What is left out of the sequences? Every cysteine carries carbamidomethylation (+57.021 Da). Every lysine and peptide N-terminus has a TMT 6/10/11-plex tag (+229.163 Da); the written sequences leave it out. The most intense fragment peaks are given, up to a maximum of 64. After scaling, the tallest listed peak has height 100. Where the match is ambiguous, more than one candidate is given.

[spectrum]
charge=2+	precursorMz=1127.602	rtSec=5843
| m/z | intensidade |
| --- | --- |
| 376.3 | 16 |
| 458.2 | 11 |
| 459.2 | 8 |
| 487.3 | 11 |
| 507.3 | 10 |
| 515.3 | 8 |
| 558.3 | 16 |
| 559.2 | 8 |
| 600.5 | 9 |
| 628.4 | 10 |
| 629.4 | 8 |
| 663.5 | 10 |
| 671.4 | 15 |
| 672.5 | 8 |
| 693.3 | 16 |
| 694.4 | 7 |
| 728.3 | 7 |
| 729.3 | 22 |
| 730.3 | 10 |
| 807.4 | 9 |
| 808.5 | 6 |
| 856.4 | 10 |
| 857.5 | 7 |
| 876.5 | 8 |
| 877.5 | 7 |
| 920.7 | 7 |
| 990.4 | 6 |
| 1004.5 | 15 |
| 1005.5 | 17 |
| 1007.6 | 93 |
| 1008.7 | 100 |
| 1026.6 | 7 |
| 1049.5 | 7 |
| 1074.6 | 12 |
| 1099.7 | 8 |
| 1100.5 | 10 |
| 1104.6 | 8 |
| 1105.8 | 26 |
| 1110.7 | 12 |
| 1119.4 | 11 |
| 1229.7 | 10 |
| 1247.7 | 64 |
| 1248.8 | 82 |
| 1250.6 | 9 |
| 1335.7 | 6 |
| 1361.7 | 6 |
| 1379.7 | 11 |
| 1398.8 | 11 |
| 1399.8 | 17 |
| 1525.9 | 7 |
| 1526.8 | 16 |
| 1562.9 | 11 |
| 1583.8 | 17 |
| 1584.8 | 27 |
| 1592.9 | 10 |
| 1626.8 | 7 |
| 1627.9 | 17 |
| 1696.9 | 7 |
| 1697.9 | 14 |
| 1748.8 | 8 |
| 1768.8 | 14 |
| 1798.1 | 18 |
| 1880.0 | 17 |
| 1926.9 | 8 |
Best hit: AWALGQGLECFETSVK [secure]
Calculated mass: 2253.1869 Da
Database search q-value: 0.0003
From protein: Intraflagellar transport protein 27 homolog (IFT27, Q9BW83)
Residues: 140-155
Species: Homo sapiens
Fragment annotation: y1 at 376.3, y2-NH3 at 458.2, b2 at 487.3, b3 at 558.3, y4 at 663.5, b4 at 671.4, b4+i at 672.5, b5 at 728.3, b6 at 856.4, b6+i at 857.5, b8-H2O at 1008.7, b8 at 1026.6, y7 at 1099.7, y10 at 1398.8, y11 at 1526.8, y12 at 1583.8, y13 at 1696.9

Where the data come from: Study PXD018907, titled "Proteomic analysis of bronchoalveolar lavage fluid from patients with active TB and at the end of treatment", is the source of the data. Sample from Homo sapiens. Sample details: material: bronchoalveolar lavage fluid supernatant; mixed groups: active TB pretreatment and end of treatment in one TMT set; extract: albumin and IgG depleted, C18 StageTip fractionated peptides; fraction: fraction 7. The protease used was trypsin. Note that the data were acquired on Orbitrap Fusion Lumos with CID fragmentation. Fragment tolerance: 0.5 m/z.